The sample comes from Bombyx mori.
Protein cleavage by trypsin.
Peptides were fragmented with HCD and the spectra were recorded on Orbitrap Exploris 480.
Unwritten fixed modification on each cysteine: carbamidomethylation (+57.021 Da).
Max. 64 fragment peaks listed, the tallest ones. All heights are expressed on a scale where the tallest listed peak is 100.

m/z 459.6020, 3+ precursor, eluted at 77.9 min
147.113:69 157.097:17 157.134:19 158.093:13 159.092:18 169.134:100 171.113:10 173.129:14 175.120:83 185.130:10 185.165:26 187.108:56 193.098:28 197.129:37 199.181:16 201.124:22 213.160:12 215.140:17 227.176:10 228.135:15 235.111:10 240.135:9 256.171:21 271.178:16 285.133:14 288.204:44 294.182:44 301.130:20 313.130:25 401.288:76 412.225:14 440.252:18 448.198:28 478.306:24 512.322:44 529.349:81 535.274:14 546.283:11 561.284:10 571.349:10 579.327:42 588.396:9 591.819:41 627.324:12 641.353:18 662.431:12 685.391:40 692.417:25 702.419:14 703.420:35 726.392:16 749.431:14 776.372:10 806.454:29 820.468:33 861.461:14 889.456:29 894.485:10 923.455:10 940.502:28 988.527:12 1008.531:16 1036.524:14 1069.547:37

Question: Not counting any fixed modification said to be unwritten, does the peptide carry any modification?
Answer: None to report.

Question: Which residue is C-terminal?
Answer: It is arginine (R).

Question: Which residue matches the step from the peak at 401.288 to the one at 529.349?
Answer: The residue mass of glutamine (Q) is 128.059, which matches the gap of 128.061.

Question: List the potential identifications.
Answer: KELSLGGYQILR [99%]

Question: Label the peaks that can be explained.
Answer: 158.093: y1-NH3+, 175.120: y1+, 228.135: internal LGG, 240.135: b2-H2O+, 271.178: y2-NH3+, 288.204: y2+, 401.288: y3+, 440.252: b4-H2O+, 512.322: y4-NH3+, 529.349: y4+, 571.349: b5+, 685.391: b7+, 692.417: y5+, 749.431: y6+, 806.454: y7+

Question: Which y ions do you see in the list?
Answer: y1, y2, y3, y4, y5, y6 and y7.